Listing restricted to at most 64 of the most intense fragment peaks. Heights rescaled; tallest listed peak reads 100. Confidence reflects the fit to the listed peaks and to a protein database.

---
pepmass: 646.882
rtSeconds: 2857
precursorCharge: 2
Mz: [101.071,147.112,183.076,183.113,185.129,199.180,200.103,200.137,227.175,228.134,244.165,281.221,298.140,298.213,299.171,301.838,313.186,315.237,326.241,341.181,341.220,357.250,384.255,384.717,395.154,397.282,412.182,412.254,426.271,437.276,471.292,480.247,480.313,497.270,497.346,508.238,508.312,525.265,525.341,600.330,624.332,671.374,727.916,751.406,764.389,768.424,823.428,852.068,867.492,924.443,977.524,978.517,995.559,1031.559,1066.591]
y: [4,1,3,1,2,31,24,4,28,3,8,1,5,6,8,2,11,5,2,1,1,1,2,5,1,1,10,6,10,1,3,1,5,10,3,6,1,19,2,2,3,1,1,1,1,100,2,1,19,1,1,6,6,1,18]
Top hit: LLAQVPAENLPK [almost certain]
Mods: none
Chemical formula: C59H101N15O17
Monoisotopic mass: 1291.7500 Da
Bond coverage: 10 of 11
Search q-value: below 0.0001
From protein: CRAL-TRIO domain-containing protein (SMACR_03703, A0A8S9A4I2)
Taxon: Sordaria macrospora
Peak assignments:
m/z 147.112: y1
m/z 244.165: y2
m/z 357.250: y3
m/z 471.292: y4
m/z 600.330: y5
m/z 671.374: y6
m/z 768.424: y7
m/z 384.717: y7²⁺
m/z 867.492: y8
m/z 995.559: y9
m/z 1066.591: y10
m/z 227.175: b2
m/z 298.213: b3
m/z 426.271: b4
m/z 525.341: b5
m/z 751.406: y7-NH3
m/z 978.517: y9-NH3
m/z 508.312: b5-NH3
m/z 199.180: a2
m/z 497.346: a5
m/z 185.129: LA internal
m/z 200.103: AQ internal
m/z 228.134: QV internal
m/z 298.140: PAE internal
m/z 299.171: AQV internal
m/z 313.186: LAQ internal
m/z 412.182: PAEN internal
m/z 412.254: LAQV internal
m/z 525.265: PAENL internal
m/z 101.071: immonium Q

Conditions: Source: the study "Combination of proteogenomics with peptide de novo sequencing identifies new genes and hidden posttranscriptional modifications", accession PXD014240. This one is from Sordaria macrospora. The sample: strain: R19027 (wild type); genotype: wild type; genome: PRJNA391581; material: mycelium; time: 7 days; medium: BMM liquid medium; method: trypsin digestion, pH 8. enzyme=trypsin.